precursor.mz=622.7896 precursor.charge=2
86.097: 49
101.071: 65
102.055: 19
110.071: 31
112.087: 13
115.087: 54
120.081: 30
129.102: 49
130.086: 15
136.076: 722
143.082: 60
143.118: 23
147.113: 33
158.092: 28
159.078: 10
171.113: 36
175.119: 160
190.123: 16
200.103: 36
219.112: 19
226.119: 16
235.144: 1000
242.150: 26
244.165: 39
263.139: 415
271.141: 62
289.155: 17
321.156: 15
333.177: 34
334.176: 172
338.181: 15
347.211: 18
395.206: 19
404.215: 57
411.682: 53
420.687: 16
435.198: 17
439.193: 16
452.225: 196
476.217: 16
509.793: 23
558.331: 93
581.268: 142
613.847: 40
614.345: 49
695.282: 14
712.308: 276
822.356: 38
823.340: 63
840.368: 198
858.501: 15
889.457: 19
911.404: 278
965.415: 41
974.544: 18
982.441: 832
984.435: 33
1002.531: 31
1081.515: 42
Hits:
#1 YVAAQMEGGYR: almost certain, 99%
Elemental formula: C54H81N15O17S; Explained intensity: 87%; Cleavages seen: 10 of 10; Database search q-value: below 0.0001; Taxon: Frankia alni; Stretches of unproven order: none
Fragment assignments:
mz,ion
175.119,y1
338.181,y2
395.206,y3
452.225,y4
581.268,y5
712.308,y6
840.368,y7
420.687,y7²⁺
911.404,y8
982.441,y9
1081.515,y10
263.139,b2
334.176,b3
158.092,y1-NH3
321.156,y2-NH3
435.198,y4-NH3
695.282,y6-NH3
822.356,y7-H2O
823.340,y7-NH3
411.682,y7-H2O²⁺
965.415,y9-NH3
235.144,a2
115.087,internal AA-CO
143.082,internal AA
143.118,internal VA-CO
171.113,internal VA
200.103,internal AQ
242.150,internal VAA
271.141,internal AAQ
101.071,imm Q
102.055,imm E
112.087,imm R-NH3
136.076,imm Y

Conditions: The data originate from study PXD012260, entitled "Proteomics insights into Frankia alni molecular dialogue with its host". Origin (species): Frankia alni ACN14a. Conditions of this sample: strain: ACN14a. Proteolysis: trypsin. For these measurements the instrument was Q Exactive.